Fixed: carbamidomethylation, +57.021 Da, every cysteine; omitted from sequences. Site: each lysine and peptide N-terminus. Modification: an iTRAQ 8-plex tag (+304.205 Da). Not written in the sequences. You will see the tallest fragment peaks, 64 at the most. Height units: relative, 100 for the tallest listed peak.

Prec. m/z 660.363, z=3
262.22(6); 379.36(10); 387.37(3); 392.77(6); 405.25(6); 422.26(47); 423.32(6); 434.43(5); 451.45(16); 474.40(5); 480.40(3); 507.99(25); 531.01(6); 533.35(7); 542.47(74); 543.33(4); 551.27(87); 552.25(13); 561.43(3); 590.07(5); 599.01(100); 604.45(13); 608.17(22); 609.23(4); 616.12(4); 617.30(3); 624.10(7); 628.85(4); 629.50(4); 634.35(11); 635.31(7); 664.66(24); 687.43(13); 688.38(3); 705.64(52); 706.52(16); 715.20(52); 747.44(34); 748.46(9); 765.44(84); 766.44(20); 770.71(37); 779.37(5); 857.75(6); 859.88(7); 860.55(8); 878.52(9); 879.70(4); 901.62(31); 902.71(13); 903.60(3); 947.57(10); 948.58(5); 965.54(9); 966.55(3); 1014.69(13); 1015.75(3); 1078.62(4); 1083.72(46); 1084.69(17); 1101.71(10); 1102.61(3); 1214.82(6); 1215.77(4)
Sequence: EGLTPVLSLLTECSR (prob. 99%)
Calculated monoisotopic mass: 1978.0712 Da; Matched intensity: 84%; Backbone bonds with an ion: 10 of 14; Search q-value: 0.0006
Assigned peaks: 262.22 y2+; 422.26 y3+; 551.27 y4+; 765.44 y6+; 878.52 y7+; 965.54 y8+; 1078.62 y9+; 434.43 b1+; 604.45 b3+; 901.62 b6+; 451.45 b6++; 1014.69 b7+; 507.99 b7++; 1101.71 b8+; 1214.82 b9+; 608.17 b9++; 664.66 b10++; 715.20 b11++; 405.25 y3-NH3+; 533.35 y4-H2O+; 634.35 y5-H2O+; 747.44 y6-H2O+; 860.55 y7-H2O+; 947.57 y8-H2O+; 687.43 b4-H2O+; 1083.72 b8-H2O+; 542.47 b8-H2O++; 599.01 b9-H2O++; 770.71 b12-H2O++; 423.32 y3+ isotope; 552.25 y4+ isotope; 748.46 y6-H2O+ isotope; 766.44 y6+ isotope; 879.70 y7+ isotope; 902.71 b6+ isotope; 948.58 y8-H2O+ isotope; 966.55 y8+ isotope; 1015.75 b7+ isotope; 1084.69 b8-H2O+ isotope; 1102.61 b8+ isotope; 1215.77 b9+ isotope

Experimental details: In terms of species, the sample is from Rattus rattus. Proteolytic enzyme: trypsin. Run on LTQ Orbitrap Velos, fragmented with CID. Fragments were measured at unit resolution, so match them within 0.5 m/z.